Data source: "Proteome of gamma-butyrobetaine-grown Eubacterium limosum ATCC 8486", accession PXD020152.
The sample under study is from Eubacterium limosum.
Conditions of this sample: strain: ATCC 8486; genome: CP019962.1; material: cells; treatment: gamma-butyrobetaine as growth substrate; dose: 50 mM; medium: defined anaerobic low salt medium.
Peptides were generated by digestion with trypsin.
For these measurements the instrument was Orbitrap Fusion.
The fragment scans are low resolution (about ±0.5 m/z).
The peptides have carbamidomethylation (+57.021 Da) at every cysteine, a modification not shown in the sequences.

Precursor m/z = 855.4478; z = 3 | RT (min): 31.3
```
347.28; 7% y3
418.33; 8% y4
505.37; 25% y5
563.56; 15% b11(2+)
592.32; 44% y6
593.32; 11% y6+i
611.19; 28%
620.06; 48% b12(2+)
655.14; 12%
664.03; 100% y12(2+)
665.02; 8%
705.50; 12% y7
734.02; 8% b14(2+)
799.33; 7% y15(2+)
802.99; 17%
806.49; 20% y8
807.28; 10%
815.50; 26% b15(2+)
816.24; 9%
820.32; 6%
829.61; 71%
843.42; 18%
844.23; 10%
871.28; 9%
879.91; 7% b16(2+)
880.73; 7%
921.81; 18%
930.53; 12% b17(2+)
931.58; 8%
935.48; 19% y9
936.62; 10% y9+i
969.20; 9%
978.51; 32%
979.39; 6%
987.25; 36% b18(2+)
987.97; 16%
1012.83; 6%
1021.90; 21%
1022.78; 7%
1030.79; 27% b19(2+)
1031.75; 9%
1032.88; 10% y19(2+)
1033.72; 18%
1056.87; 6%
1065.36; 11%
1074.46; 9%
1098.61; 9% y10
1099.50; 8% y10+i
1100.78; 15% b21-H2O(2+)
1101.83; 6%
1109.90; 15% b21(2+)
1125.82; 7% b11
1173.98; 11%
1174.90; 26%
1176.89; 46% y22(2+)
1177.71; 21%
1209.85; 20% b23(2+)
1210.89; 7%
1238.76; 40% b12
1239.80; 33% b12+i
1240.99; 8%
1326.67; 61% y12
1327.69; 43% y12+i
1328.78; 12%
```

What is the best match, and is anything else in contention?
VLSTVDRPVGTLPMYETLSSAEAK [99%]

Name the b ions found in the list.
b11, b12, b14, b15, b16, b17, b18, b19, b21 and b23.

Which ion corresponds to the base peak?
The peak at m/z 664.03 belongs to y12(2+), i.e. the last 12 residues (PMYETLSSAEAK), charge 2+.

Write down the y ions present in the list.
y3, y4, y5, y6, y7, y8, y9, y10, y12, y15, y19 and y22.

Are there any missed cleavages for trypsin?
No site was missed.